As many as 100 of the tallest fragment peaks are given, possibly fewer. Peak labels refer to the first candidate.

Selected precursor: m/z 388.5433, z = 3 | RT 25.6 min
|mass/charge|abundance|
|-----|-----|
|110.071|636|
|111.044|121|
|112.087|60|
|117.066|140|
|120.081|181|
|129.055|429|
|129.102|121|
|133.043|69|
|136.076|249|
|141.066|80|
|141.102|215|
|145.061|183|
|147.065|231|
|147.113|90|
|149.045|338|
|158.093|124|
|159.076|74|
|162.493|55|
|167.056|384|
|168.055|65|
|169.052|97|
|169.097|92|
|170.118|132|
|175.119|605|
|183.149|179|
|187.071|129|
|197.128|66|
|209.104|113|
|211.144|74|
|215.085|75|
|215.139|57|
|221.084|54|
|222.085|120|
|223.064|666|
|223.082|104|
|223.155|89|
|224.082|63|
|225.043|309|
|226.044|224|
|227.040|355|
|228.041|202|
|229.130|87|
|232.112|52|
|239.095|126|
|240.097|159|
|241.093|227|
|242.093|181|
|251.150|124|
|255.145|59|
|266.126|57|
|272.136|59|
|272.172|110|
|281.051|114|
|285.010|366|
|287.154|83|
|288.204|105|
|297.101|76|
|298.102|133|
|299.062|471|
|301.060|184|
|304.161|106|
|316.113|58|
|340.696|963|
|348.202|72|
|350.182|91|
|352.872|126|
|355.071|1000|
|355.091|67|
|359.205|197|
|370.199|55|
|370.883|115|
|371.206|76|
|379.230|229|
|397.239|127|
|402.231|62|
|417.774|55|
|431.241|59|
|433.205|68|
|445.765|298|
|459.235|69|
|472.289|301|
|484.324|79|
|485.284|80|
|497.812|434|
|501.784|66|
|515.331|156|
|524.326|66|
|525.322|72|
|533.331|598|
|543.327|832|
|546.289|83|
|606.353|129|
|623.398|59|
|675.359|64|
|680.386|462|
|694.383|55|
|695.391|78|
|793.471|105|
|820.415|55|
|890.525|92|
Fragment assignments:
| m/z | ion |
|---|---|
| 175.12 | y(1) +R |
| 272.17 | y(2) +P |
| 359.21 | y(3) +S |
| 472.29 | y(4) +L |
| 543.33 | y(5) +A |
| 680.39 | y(6) +H |
| 340.70 | y(6)^2 |
| 793.47 | y(7) +L |
| 397.24 | y(7)^2 |
| 890.53 | y(8) +P |
| 445.77 | y(8)^2 |
| 145.06 | b(2) +SG |
| 158.09 | y(1)-NH3 |
| 255.15 | y(2)-NH3 |
| 117.07 | a(2) |
| 348.20 | int. PLH |
| 110.07 | imm. H |
| 112.09 | imm. R-NH3 |
Top candidate: SGEPLHALSPR
Certainty: 0.99
Modifications: none; Chemical formula: C50H82N16O16; Calculated monoisotopic mass: 1162.6095 Da; Explained intensity: 30%; Cleavages seen: 9 of 10; Protein: Voltage-dependent T-type calcium channel subunit alpha-1H (CACNA1H, O95180); Position in protein: 1991-2001; Measured neutral mass: 1162.608 Da

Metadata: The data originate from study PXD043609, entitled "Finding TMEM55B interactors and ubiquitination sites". organism=Homo sapiens. Recorded for this sample: strain: U2OS; material: cells; genotype: overexpression of TMEM55B-GFP; extract: GFP immunoprecipitation, gel bands. The digest was prepared with trypsin. Precursors were fragmented using HCD; instrument: Orbitrap Fusion Lumos.